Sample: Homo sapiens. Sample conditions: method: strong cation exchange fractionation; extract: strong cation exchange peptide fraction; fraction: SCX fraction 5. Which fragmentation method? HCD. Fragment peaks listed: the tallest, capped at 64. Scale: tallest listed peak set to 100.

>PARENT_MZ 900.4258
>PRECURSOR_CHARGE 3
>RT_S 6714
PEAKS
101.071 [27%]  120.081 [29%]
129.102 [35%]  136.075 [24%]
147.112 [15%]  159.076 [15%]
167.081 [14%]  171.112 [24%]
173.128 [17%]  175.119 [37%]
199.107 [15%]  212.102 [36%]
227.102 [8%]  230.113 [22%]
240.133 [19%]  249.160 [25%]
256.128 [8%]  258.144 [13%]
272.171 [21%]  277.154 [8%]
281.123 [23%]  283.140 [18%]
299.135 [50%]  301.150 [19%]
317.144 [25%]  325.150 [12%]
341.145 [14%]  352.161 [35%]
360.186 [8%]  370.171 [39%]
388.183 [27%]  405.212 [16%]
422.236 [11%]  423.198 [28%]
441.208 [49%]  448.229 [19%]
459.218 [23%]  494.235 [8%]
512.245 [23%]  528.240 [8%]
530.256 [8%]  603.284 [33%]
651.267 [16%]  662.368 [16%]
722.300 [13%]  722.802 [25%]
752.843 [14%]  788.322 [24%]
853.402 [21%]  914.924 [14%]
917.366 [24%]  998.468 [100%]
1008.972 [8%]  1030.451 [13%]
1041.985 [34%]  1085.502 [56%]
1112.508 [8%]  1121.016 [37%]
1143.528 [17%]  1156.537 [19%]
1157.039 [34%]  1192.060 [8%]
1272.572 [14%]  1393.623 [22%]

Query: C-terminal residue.
R (arginine).

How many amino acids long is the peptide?
Length: 28 residues.

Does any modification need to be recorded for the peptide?
Affirmative: carbamidomethylation on C24 and carbamidomethylation on C27.

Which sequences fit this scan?
ASASAAASSPAGGGAEALELLEHC[Carbamidomethyl]GVC[Carbamidomethyl]R
Probability: 0.99

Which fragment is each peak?
159.076: b2
175.119: y1
212.102: b3-H2O
230.113: b3
256.128: int SPA
283.140: int PAGG
299.135: b4-H2O
301.150: int ASAA
317.144: b4
360.186: a5
370.171: b5-H2O
388.183: b5
441.208: b6-H2O
459.218: b6
512.245: b7-H2O
530.256: b7
651.267: y5
788.322: y6
917.366: y7
998.468: y19^2
1030.451: y8
1041.985: y20^2
1085.502: y21^2
1112.508: y22-NH3^2
1121.016: y22^2
1143.528: y9
1156.537: y23^2
1157.039: y23^2 13C
1192.060: y24^2
1272.572: y10

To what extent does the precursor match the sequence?
The calculated value is m/z 900.4219, and the resulting error is +4.3 ppm.